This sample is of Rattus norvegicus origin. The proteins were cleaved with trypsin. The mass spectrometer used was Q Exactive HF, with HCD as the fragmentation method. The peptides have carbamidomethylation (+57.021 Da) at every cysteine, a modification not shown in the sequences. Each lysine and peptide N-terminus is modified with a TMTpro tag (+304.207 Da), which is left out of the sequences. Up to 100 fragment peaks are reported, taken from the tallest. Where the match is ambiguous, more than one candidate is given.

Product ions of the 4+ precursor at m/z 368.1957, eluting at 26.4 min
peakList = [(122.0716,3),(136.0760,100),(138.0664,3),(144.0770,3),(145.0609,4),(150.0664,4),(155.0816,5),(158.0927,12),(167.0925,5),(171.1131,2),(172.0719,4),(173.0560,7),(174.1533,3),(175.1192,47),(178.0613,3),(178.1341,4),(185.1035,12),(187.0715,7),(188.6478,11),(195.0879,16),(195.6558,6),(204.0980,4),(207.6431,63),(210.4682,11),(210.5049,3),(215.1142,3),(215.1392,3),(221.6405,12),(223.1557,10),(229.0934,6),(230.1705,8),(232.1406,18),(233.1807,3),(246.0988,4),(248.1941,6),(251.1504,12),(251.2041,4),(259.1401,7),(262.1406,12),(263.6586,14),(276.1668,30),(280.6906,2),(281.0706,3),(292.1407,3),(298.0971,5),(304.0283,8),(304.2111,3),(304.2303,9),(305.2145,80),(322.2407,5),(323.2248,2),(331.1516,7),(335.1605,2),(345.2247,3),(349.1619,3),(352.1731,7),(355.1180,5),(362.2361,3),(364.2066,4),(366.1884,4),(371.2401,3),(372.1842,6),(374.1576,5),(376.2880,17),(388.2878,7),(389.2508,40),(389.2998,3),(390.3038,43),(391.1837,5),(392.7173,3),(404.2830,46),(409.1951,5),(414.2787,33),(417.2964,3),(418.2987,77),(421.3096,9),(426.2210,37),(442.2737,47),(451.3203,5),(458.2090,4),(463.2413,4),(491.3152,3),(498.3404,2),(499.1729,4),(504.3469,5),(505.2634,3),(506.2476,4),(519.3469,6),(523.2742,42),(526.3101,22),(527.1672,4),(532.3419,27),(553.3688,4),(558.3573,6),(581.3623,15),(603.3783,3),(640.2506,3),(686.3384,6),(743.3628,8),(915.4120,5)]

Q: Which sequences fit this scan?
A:
1. HIGDGCHLTR (99%)

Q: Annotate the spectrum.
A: 158.0927 -> y1-NH3; 175.1192 -> y1; 221.6405 -> b1^2+; 259.1401 -> y2-NH3; 263.6586 -> y4^2+; 276.1668 -> y2; 305.2145 -> whole tag; 335.1605 -> y5-NH3^2+; 355.1180 -> int(GCH); 364.2066 -> b4^2+; 371.2401 -> y3-H2O; 372.1842 -> y6^2+; 389.2508 -> y3; 392.7173 -> b5^2+; 414.2787 -> a1; 442.2737 -> b1; 458.2090 -> y8^2+; 526.3101 -> y4; 686.3384 -> y5; 743.3628 -> y6; 915.4120 -> y8

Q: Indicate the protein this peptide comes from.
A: Thiol S-methyltransferase TMT1B (Tmt1b, Q562C4), residues 197 to 206.

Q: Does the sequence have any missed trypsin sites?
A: No missed cleavages.

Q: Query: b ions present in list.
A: b1, b4 and b5.

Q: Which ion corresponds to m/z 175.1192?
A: The peak at m/z 175.1192 is y1: the last residue (R), charge 1+.